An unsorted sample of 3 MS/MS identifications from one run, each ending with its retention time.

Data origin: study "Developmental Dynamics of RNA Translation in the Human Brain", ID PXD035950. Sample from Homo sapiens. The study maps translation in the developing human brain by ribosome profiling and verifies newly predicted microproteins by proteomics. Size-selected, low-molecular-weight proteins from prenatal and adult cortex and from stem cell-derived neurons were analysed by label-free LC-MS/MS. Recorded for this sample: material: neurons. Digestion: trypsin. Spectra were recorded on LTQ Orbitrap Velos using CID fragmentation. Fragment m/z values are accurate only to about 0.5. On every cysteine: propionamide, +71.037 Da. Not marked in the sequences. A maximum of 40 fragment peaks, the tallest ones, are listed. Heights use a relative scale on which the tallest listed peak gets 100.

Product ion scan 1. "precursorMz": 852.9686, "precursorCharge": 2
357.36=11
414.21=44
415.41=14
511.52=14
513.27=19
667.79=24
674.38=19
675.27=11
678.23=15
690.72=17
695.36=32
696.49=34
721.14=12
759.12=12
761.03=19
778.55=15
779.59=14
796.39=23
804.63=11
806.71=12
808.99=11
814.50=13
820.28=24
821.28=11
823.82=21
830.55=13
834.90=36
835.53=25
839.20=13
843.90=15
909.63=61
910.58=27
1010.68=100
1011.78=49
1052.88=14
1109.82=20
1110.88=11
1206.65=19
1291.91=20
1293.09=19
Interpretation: LAEGPQVTGPIEVPAAR (confident, 99%)
Peak labels:
357.36=11 [n/a]
414.21=44 [y4]
415.41=14 [y4 isotope]
511.52=14 [n/a]
513.27=19 [y5]
667.79=24 [n/a]
674.38=19 [n/a]
675.27=11 [n/a]
678.23=15 [b7-NH3]
690.72=17 [n/a]
695.36=32 [b7]
696.49=34 [y14 2+]
721.14=12 [n/a]
759.12=12 [n/a]
761.03=19 [y15 2+]
778.55=15 [b8-H2O]
779.59=14 [n/a]
796.39=23 [b8]
804.63=11 [n/a]
806.71=12 [n/a]
808.99=11 [n/a]
814.50=13 [n/a]
820.28=24 [n/a]
821.28=11 [n/a]
823.82=21 [n/a]
830.55=13 [n/a]
834.90=36 [n/a]
835.53=25 [b9-H2O or y8-NH3]
839.20=13 [n/a]
843.90=15 [parent-H2O 2+]
909.63=61 [y9]
910.58=27 [y9 isotope]
1010.68=100 [y10]
1011.78=49 [y10 isotope]
1052.88=14 [n/a]
1109.82=20 [y11]
1110.88=11 [y11 isotope]
1206.65=19 [n/a]
1291.91=20 [b13]
1293.09=19 [b13 isotope]
Recorded at 70.6 min

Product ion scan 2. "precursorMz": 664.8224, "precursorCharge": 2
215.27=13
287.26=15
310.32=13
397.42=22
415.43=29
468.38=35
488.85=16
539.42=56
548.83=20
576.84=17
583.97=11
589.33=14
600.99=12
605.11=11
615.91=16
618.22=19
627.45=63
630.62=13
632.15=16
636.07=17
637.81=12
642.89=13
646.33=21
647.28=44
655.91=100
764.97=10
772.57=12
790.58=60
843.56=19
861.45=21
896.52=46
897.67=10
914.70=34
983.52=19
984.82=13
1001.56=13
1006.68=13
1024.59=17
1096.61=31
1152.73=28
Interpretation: LTISPDYAYGATG (confident, 99%)
Peak labels:
215.27=13 [b2]
287.26=15 [y4-H2O]
310.32=13 [b3-H2O]
397.42=22 [b4-H2O]
415.43=29 [b4]
468.38=35 [y5]
488.85=16 [n/a]
539.42=56 [y6]
548.83=20 [n/a]
576.84=17 [n/a]
583.97=11 [n/a]
589.33=14 [n/a]
600.99=12 [n/a]
605.11=11 [n/a]
615.91=16 [n/a]
618.22=19 [n/a]
627.45=63 [b6]
630.62=13 [n/a]
632.15=16 [n/a]
636.07=17 [n/a]
637.81=12 [n/a]
642.89=13 [n/a]
646.33=21 [n/a]
647.28=44 [n/a]
655.91=100 [parent-H2O 2+]
764.97=10 [n/a]
772.57=12 [b7-H2O]
790.58=60 [b7]
843.56=19 [b8-H2O]
861.45=21 [b8]
896.52=46 [n/a]
897.67=10 [n/a]
914.70=34 [y9]
983.52=19 [n/a]
984.82=13 [n/a]
1001.56=13 [y10]
1006.68=13 [b9-H2O]
1024.59=17 [b9]
1096.61=31 [n/a]
1152.73=28 [b11]
Recorded at 69.3 min

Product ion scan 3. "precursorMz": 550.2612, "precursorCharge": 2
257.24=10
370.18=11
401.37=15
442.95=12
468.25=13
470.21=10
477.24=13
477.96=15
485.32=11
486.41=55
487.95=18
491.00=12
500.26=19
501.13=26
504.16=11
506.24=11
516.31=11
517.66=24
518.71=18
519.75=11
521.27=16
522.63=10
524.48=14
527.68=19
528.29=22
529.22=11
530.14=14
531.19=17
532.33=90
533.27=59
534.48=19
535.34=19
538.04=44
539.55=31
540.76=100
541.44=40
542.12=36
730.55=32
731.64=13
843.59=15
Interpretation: GAQIDDNNPR (confident, 99%)
Peak labels:
257.24=10 [b3]
370.18=11 [b4]
401.37=15 [n/a]
442.95=12 [n/a]
468.25=13 [n/a]
470.21=10 [n/a]
477.24=13 [n/a]
477.96=15 [n/a]
485.32=11 [b5]
486.41=55 [y8 2+]
487.95=18 [n/a]
491.00=12 [n/a]
500.26=19 [y4]
501.13=26 [n/a]
504.16=11 [n/a]
506.24=11 [n/a]
516.31=11 [n/a]
517.66=24 [n/a]
518.71=18 [n/a]
519.75=11 [n/a]
521.27=16 [n/a]
522.63=10 [n/a]
524.48=14 [n/a]
527.68=19 [n/a]
528.29=22 [n/a]
529.22=11 [n/a]
530.14=14 [n/a]
531.19=17 [n/a]
532.33=90 [n/a]
533.27=59 [n/a]
534.48=19 [n/a]
535.34=19 [n/a]
538.04=44 [n/a]
539.55=31 [n/a]
540.76=100 [parent-H2O 2+]
541.44=40 [n/a]
542.12=36 [n/a]
730.55=32 [y6]
731.64=13 [y6 isotope]
843.59=15 [y7]
Recorded at 19.3 min